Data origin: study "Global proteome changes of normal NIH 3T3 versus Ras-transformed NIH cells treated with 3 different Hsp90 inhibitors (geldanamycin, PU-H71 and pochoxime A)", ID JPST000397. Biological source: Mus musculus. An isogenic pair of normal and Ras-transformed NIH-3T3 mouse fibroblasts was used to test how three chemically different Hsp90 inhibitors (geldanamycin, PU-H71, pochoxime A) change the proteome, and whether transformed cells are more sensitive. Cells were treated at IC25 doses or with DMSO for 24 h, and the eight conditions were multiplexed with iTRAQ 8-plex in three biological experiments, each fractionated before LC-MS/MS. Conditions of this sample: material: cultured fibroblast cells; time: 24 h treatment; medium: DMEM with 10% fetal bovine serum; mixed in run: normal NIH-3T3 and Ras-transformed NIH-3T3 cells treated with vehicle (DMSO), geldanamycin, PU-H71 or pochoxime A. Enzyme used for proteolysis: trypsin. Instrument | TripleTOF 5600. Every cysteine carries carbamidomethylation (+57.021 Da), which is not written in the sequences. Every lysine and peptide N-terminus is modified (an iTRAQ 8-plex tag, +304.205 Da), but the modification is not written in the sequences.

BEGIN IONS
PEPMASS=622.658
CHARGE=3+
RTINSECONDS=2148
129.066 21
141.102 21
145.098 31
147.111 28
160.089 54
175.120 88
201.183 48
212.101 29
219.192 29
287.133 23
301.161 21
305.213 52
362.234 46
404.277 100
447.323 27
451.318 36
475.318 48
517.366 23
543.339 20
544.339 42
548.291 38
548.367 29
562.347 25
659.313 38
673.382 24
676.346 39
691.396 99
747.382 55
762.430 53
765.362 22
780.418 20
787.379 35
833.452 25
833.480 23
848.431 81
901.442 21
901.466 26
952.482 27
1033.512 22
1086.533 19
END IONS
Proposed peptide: GLSEAAGQTAQMLER (0.99)
Mods: only the fixed ones | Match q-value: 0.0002 | Protein: Chromosome-associated kinesin KIF4 (Kif4, P33174) | Residues: 406-420 | Protein's organism: Mus musculus
Fragment annotation:
129.07	int AG
175.12	y1+
287.13	y2-NH3+
305.21	whole tag
362.23	b1+
447.32	a2+
475.32	b2+
544.34	b3-H2O+
548.29	y4+
562.35	b3+
659.31	y5-NH3+
673.38	b4-H2O+
676.35	y5+
691.40	b4+
747.38	y6+
762.43	b5+
848.43	y7+
1033.51	y9+
1086.53	y10-H2O+